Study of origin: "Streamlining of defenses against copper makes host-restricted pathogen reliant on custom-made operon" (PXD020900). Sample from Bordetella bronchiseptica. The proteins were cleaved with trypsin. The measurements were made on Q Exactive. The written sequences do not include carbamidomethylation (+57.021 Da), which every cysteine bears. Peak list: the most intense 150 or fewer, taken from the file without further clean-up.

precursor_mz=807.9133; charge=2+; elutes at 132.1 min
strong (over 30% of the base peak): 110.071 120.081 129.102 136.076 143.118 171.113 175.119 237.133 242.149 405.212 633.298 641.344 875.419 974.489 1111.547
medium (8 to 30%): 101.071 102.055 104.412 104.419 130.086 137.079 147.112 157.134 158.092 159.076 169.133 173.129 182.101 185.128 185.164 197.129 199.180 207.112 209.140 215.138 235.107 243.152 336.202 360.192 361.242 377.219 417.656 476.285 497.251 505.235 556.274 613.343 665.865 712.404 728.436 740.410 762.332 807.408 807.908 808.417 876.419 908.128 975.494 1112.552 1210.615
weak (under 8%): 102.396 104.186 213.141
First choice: GLAYVHVIEGATGGDR 99%
Mods: none
Formula: C70H111N21O23
Calculated mass: 1613.8162 Da
Protein: Oxidoreductase, FAD/FMN dependent (L490_1540, A0ABR4R986)
Taxon: Bordetella bronchiseptica
Precursor neutral mass: 1613.812 Da
Order not shown by the fragments: G1-L2, G10-A11, T12-D15
Labelled peaks: 102.055 [E immonium], 110.071 [H immonium], 136.076 [Y immonium], 137.079 [Y immonium isotope], 143.118 [a2], 157.134 [internal LA-CO], 158.092 [y1-NH3], 159.076 [internal TG], 171.113 [b2], 175.119 [y1], 185.128 [internal LA], 207.112 [internal AY-CO], 209.140 [internal VH-CO], 235.107 [internal AY], 237.133 [internal VH], 242.149 [b3], 243.152 [b3 isotope], 336.202 [internal VHV], 377.219 [a4], 405.212 [b4], 505.235 [y5], 556.274 [y11 2+], 613.343 [a6], 633.298 [y7], 641.344 [b6], 740.410 [b7], 762.332 [y8], 875.419 [y9], 876.419 [y9 isotope], 974.489 [y10], 975.494 [y10 isotope], 1111.547 [y11], 1112.552 [y11 isotope], 1210.615 [y12]